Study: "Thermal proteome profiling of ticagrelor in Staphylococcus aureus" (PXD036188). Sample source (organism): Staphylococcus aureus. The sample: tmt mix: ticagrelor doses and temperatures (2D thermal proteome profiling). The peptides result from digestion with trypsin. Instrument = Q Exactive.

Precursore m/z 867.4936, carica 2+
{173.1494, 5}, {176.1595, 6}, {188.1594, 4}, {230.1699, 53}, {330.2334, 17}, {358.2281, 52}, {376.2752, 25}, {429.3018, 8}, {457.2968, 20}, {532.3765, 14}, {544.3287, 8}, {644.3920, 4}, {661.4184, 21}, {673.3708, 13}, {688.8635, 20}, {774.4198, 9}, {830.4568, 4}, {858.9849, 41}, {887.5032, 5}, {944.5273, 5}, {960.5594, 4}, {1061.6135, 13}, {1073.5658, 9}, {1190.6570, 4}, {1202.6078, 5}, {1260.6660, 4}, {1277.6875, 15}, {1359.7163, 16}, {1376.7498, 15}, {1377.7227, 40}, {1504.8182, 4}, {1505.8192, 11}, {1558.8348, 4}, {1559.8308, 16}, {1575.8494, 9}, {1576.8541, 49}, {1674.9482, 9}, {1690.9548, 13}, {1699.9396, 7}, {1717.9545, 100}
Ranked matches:
- [TMT6plex]-QVSETLGEERK[TMT6plex] 0.99
Modified residues: a TMT 6/10/11-plex tag on the N-terminus and a TMT 6/10/11-plex tag on K11; Formula: C68[13C]8H130N18[15N]2O25; Calculated monoisotopic mass: 1732.9725 Da; Mass error: +0.1 ppm; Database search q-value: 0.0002; From protein: Adenylosuccinate lyase (purB, Q99SX9); Position in protein: 76-86; Protein's organism: Staphylococcus aureus; Order taken from the database: none
Marked peaks: intact tag (230.1699); a1 (330.2334); b1 (358.2281); y1 (376.2752); a2 (429.3018); b2 (457.2968); y2 (532.3765); b3 (544.3287); y3-17 (644.3920); y3 (661.4184); b4 (673.3708); b5 (774.4198); y5-17 (830.4568); precursor-17^2 (858.9849); b6 (887.5032); b7 (944.5273); y6 (960.5594); y7 (1061.6135); b8 (1073.5658); y8 (1190.6570); b9 (1202.6078); y9-17 (1260.6660); y9 (1277.6875); y10 (1376.7498)